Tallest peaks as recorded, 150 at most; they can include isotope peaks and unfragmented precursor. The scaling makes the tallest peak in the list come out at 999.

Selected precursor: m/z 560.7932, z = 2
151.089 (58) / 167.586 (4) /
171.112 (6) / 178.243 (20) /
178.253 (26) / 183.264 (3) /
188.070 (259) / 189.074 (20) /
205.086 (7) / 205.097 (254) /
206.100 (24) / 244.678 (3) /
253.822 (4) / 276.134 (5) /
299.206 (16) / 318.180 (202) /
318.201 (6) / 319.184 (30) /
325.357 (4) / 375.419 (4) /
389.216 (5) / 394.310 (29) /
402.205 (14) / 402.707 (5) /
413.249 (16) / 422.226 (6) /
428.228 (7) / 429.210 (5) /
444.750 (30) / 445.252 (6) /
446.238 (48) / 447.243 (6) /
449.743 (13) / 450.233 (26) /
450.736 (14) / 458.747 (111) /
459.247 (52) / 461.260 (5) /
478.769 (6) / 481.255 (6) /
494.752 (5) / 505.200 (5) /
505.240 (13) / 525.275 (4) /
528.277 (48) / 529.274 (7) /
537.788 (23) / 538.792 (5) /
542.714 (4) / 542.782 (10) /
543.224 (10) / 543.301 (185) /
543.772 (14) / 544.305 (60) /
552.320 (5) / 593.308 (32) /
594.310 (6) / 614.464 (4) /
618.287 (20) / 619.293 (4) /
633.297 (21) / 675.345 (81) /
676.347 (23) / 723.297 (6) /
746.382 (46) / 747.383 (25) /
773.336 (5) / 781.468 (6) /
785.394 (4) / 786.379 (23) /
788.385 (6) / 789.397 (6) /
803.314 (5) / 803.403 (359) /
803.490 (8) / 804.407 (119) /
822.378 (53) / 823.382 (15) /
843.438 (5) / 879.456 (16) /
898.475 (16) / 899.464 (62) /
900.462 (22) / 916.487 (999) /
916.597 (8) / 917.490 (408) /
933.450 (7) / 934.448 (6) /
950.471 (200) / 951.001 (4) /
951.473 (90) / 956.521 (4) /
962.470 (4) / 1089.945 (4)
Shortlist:
1. AVKNDFQIW, 0.99
Theoretical neutral mass: 1119.5713 Da
Protein match: Ubiquitin-associated domain-containing protein 2 (UBAC2, Q8NBM4)
Fragment assignments: y1 at 205.097, y2 at 318.180, y3 at 446.238, y4 at 593.308, y6 at 822.378, y7 at 950.471, y8^2 at 525.275, b2 at 171.112, b3 at 299.206, b4 at 413.249, b5 at 528.277, b6 at 675.345, b7 at 803.403, b7^2 at 402.205, b8 at 916.487, b8^2 at 458.747, y3-H2O at 428.228, y3-NH3 at 429.210, y7-NH3 at 933.450, b7-H2O at 785.394, b7-NH3 at 786.379, b8-H2O at 898.475, b8-NH3 at 899.464, b8-H2O^2 at 449.743, b8-NH3^2 at 450.233, internal FQ at 276.134, internal FQI at 389.216, internal NDFQ at 505.200, internal KNDF at 505.240, y1 isotope at 206.100, y2 isotope at 319.184, b7^2 isotope at 402.707, y3 isotope at 447.243, b8-NH3^2 isotope at 450.736, b8^2 isotope at 459.247, y4 isotope at 594.310, b6 isotope at 676.347, b7 isotope at 804.407, y6 isotope at 823.382, b8-NH3 isotope at 900.462, b8 isotope at 917.490, y7-NH3 isotope at 934.448, y7 isotope at 951.473

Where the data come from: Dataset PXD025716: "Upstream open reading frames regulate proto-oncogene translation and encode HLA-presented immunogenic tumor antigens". The sample derives from Homo sapiens. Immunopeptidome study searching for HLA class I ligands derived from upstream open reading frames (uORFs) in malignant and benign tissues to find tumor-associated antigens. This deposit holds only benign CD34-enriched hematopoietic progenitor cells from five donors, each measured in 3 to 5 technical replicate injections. Sample details: material: CD34-enriched hematopoietic progenitor cells from mobilized blood; clinical group: benign (no hematological malignancy); extract: HLA class I peptides (W6/32 immunoaffinity); method: nano-LC-MS/MS, Orbitrap Fusion Lumos, CID, positive. No protease digestion was performed before the peptides were measured. Tandem mass spectra were obtained by CID.